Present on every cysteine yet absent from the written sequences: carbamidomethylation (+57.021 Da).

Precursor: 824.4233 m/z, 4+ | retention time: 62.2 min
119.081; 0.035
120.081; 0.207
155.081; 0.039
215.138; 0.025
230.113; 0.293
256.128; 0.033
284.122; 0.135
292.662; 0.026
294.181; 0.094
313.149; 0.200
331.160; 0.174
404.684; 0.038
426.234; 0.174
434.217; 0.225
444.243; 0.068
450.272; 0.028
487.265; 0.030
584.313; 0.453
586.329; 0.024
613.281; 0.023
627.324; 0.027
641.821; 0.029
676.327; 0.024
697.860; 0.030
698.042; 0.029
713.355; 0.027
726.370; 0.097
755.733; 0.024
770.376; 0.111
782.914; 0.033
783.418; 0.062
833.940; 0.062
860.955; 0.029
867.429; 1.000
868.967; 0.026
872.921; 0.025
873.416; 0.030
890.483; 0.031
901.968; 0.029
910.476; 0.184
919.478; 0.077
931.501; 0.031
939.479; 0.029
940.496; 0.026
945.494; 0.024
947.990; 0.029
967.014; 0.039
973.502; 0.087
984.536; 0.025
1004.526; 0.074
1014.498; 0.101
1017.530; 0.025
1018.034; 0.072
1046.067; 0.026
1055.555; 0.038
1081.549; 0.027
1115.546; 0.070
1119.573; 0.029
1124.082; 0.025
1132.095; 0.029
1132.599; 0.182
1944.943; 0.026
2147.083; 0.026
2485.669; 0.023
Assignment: TQTLPTSPAGAHGPHSLALGLTATFPGEPGASPR
Posterior probability: 90%
Mods: none
Formula: C145H228N42O46
Theoretical neutral mass: 3293.6793 Da
Mass error: -4.6 ppm
Taxon: Homo sapiens
Precursor neutral mass: 3293.664 Da
Residues the ladder does not order: T1-Q2, P5-L19, T22-A23, G30-R34
Assignments: 120.081 (imm. F) | 155.081 (GP internal) | 215.138 (TL internal) | 230.113 (b2) | 256.128 (SPA internal) | 284.122 (PGE internal) | 292.662 (y6^2) | 313.149 (b3-H2O) | 331.160 (b3) | 426.234 (b4-H2O) | 434.217 (y9^2) | 444.243 (b4) | 487.265 (y5) | 584.313 (y6) | 713.355 (y7) | 770.376 (y8) | 867.429 (y9) | 868.967 (y18-H2O^2) | 910.476 (b19-H2O^2) | 919.478 (b19^2) | 939.479 (b20-NH3^2) | 947.990 (b20^2) | 1004.526 (b21^2) | 1014.498 (y10) | 1115.546 (y11) | 1132.095 (b24-H2O^2)

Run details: Origin (species): Homo sapiens. The proteins had been digested by trypsin. The spectra were recorded with HCD fragmentation.